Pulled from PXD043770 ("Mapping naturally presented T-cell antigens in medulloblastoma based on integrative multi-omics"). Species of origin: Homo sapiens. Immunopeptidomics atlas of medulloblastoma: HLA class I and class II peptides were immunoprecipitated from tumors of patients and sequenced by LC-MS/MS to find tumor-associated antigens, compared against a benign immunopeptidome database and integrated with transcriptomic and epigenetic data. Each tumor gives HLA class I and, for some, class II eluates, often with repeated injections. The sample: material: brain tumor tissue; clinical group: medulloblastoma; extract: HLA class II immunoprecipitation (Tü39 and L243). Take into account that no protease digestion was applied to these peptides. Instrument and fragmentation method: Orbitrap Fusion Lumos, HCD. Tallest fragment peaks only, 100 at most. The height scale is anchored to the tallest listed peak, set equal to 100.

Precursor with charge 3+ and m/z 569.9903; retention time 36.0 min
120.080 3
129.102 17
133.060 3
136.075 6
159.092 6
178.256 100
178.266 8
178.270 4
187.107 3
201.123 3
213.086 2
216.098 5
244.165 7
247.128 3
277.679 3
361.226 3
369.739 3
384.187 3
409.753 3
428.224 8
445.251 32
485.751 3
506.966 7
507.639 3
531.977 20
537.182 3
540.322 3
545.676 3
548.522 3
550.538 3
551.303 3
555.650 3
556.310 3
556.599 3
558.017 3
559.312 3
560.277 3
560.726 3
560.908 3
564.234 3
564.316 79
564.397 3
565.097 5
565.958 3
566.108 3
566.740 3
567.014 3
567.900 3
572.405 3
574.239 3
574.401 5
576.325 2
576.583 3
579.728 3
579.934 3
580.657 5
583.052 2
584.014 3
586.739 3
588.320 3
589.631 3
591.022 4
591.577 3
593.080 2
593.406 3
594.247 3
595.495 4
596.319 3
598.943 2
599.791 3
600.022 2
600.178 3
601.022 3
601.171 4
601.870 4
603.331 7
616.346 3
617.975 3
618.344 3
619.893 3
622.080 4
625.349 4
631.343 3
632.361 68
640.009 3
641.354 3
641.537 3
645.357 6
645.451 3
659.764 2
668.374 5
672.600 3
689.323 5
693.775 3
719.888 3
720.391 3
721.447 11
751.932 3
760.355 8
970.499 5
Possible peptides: {"LRQRLAPLAEDVRGN": "99%"}
Modifications: none; Theoretical neutral mass: 1706.9540 Da; Mass error: -2.9 ppm; Bonds covered: 8 of 14; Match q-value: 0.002
Ion assignments: 133.060 [y1], 277.679 [b4++], 361.226 [b6-NH3++], 369.739 [b6++], 409.753 [b7-NH3++], 428.224 [y4-NH3], 445.251 [y4], 485.751 [y9++], 560.277 [y5], 564.316 [precursor-NH3+++], 632.361 [b11++], 689.323 [y6], 719.888 [y13++], 720.391 [y13++ iso1], 721.447 [b6-NH3], 760.355 [y7], 970.499 [y9]